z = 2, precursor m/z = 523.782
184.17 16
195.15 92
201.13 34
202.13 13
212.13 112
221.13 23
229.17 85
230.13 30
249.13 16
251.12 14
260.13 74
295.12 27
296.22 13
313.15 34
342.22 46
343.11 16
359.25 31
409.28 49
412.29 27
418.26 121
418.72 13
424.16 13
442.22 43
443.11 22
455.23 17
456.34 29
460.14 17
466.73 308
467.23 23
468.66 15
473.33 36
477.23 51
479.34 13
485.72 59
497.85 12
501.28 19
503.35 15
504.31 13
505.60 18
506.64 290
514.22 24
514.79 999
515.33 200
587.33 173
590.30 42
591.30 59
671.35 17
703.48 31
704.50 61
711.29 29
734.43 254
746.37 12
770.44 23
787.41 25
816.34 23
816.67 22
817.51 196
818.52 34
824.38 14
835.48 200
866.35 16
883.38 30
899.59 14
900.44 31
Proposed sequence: NPTFNNVLK, confident, 99%
Modifications: none
Calculated monoisotopic mass: 1045.5556 Da
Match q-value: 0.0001
Protein: Nitrate reductase (AB1Y20_022761, A0AB34JHZ0)
Observed mass: 1045.549 Da
Peak identities: b2-NH3 = 195.15; b2 = 212.13; y2 = 260.13; b3-H2O = 295.12; b3 = 313.15; y3-NH3 = 342.22; y3 = 359.25; y7(2+) = 418.26; b4-H2O = 442.22; y4-NH3 = 456.34; y8(2+) = 466.73; y4 = 473.33; p-H2O(2+) = 514.79; y5 = 587.33; y6 = 734.43; b7-NH3 = 770.44; b7 = 787.41; y7-H2O = 817.51; y7 = 835.48; b8-NH3 = 883.38; b8 = 900.44

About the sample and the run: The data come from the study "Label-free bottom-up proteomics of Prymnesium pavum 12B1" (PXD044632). The analysed material came from Prymnesium parvum. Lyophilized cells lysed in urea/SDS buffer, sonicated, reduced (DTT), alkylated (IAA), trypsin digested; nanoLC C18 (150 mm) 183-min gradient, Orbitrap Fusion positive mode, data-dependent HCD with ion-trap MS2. Experimental condition: strain: 12B1; material: lyophilized cell pellet; extract: tryptic peptides (urea/SDS lysate). The digest was prepared with trypsin. Spectra from Orbitrap Fusion, fragmentation method CID. Fragment masses are of low resolution, good to about 0.5 m/z.